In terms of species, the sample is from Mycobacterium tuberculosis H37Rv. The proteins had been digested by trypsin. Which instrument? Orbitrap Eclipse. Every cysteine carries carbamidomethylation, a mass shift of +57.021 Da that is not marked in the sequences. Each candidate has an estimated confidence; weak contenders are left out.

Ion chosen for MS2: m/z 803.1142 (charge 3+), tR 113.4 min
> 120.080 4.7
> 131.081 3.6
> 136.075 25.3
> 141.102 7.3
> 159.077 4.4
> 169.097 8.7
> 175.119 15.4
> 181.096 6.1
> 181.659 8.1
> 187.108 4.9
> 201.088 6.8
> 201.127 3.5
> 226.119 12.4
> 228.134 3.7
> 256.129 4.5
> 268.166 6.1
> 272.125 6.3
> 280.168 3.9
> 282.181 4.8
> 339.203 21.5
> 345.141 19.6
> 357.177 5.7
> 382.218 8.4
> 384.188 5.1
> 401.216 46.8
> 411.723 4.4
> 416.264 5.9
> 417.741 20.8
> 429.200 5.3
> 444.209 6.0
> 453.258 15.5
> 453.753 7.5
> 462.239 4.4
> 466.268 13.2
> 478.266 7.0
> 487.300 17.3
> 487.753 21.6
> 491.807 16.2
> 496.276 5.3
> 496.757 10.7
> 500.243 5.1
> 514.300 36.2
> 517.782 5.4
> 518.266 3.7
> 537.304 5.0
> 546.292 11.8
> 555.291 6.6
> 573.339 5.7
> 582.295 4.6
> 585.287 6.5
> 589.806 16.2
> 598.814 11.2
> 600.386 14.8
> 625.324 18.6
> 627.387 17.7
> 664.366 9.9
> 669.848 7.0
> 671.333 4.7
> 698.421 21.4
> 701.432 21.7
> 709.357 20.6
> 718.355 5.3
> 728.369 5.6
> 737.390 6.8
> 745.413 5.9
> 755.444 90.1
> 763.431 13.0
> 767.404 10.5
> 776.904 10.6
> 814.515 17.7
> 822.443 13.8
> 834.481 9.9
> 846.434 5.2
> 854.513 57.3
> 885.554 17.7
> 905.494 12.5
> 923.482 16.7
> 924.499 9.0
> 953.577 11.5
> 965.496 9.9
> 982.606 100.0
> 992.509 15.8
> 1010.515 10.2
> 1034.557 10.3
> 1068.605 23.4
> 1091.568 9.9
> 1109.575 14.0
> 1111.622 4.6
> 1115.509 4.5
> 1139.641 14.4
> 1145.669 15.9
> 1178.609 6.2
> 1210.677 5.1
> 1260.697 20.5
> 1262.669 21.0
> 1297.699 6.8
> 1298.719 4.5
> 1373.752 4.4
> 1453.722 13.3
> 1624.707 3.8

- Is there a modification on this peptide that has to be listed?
  No modifications to list.

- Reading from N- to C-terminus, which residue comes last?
  The residue is arginine (R).

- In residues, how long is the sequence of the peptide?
  Peptide length = 23 residues.

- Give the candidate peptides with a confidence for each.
  PTVPTPAVAAELDYPALTLAQLR
Estimated probability: 99%

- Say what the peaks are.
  [(175.12, "y1"), (416.26, "y3"), (487.30, "y4"), (600.39, "y5"), (701.43, "y6"), (814.52, "y7"), (885.55, "y8"), (982.61, "y9"), (491.81, "y9^2"), (1145.67, "y10"), (573.34, "y10^2"), (1260.70, "y11"), (496.28, "b5"), (664.37, "b7"), (763.43, "b8"), (834.48, "b9"), (1034.56, "b11"), (1262.67, "b13"), (181.10, "b2-H2O"), (280.17, "b3-H2O"), (478.27, "b5-H2O"), (268.17, "int PAV"), (272.13, "int AAE"), (282.18, "int PAL"), (339.20, "int PAVA"), (429.20, "int AELD"), (466.27, "int PTPAV"), (537.30, "int PTPAVA"), (136.08, "Y immonium")]

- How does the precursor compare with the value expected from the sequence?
  Theoretical m/z 803.1126; mass error +2.0 ppm.

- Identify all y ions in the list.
  y1, y3, y4, y5, y6, y7, y8, y9, y10 and y11.

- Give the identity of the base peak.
  Ion: y9. m/z: 982.606. Corresponds to the last 9 residues (PALTLAQLR), charge 1+.